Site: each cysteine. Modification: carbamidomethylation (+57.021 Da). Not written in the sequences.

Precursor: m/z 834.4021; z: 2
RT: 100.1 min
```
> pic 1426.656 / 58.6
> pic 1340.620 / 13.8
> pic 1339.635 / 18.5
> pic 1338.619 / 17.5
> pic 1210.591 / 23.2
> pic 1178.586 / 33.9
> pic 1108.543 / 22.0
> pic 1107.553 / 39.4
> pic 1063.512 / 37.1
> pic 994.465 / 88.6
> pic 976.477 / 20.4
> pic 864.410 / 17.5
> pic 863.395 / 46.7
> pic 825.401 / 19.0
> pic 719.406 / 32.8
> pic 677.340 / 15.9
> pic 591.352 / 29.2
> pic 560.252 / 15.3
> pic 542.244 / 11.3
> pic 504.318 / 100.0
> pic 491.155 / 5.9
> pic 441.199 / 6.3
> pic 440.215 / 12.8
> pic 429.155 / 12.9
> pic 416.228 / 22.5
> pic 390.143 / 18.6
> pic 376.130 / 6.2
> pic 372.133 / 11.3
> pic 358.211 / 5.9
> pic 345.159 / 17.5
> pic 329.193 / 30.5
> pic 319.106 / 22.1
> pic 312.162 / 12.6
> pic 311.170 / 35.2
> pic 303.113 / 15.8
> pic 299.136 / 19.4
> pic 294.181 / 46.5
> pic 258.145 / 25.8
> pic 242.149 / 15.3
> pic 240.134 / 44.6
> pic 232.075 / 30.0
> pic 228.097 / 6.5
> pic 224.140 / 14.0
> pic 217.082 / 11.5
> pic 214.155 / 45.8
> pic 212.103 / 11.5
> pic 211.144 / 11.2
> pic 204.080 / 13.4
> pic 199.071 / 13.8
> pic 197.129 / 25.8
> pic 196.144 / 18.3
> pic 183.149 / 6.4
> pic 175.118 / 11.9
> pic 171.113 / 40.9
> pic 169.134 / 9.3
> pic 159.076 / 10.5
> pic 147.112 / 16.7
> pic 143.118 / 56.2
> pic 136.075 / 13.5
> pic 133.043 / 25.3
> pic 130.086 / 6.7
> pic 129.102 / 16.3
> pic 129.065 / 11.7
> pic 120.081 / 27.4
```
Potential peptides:
#1 QISEFSLGENFSPGR (99%)
Modified residues: none | Calculated monoisotopic mass: 1666.7951 Da | Precursor mass error: -3.3 ppm | Explained intensity: 32% | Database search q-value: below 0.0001 | Source protein: Stress-response A/B barrel domain-containing protein (LOC100527770, C6T5C9) | Taxon: Glycine max | Measured neutral mass: 1666.790 Da | Residues whose order the peaks leave open: Q1-I2, S3-E4, G8-E9, N10-F11, P13-G14
Matched peaks:
120.081 immonium F
175.118 y1
214.155 a2
224.140 b2-H2O
242.149 b2
311.170 b3-H2O
312.162 y3-NH3
329.193 y3
416.228 y4
440.215 b4-H2O
441.199 b4-NH3
677.340 y6
825.401 parent-H2O++
863.395 y8
976.477 y9
1063.512 y10
1210.591 y11
1339.635 b12
1426.656 y13
Likely co-fragmented peptide: GISACAICDGASPLFK/2 at m/z 833.90, with y1 147.112, b2 171.113, b3 258.145, y2 294.181, y4 504.318, b6 560.252, y5 591.352, y7 719.406, y9 994.465, y10 1107.553, y11 1178.586, y12 1338.619

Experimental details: Organism of origin: Glycine max. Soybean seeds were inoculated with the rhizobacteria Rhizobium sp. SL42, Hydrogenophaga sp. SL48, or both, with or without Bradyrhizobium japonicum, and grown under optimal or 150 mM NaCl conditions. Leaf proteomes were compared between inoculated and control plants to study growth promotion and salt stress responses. Protease: trypsin. Spectrometer: Q Exactive HF.